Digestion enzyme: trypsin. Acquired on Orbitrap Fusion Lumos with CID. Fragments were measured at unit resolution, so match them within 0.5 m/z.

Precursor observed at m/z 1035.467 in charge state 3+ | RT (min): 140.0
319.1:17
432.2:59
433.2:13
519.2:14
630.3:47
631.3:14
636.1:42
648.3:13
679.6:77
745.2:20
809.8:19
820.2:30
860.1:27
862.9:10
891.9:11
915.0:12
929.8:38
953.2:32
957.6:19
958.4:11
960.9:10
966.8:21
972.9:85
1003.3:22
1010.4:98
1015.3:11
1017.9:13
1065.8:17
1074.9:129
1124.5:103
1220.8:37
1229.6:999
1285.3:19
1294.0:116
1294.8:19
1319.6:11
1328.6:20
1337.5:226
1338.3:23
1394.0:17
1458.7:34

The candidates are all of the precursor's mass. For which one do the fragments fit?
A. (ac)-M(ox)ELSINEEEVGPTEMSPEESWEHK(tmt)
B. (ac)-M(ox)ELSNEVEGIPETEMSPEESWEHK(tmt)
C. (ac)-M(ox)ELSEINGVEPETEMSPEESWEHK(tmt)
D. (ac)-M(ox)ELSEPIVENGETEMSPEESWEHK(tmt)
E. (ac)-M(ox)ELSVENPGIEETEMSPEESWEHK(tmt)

The answer is D. Matched b and y ion counts: 11 for A, 12 for B, 13 for C, 17 for D and 13 for E.

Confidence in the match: firm
Fragment annotation:
m/z 432.2: b3
m/z 433.2: b3 M+1
m/z 630.3: b5-H2O
m/z 631.3: b5-H2O M+1
m/z 679.6: y9++
m/z 860.1: y12++
m/z 929.8: y22+++
m/z 953.2: y14++
m/z 972.9: y23+++
m/z 1010.4: y15++
m/z 1074.9: y16++
m/z 1124.5: y17++
m/z 1294.0: y20++
m/z 1337.5: y21++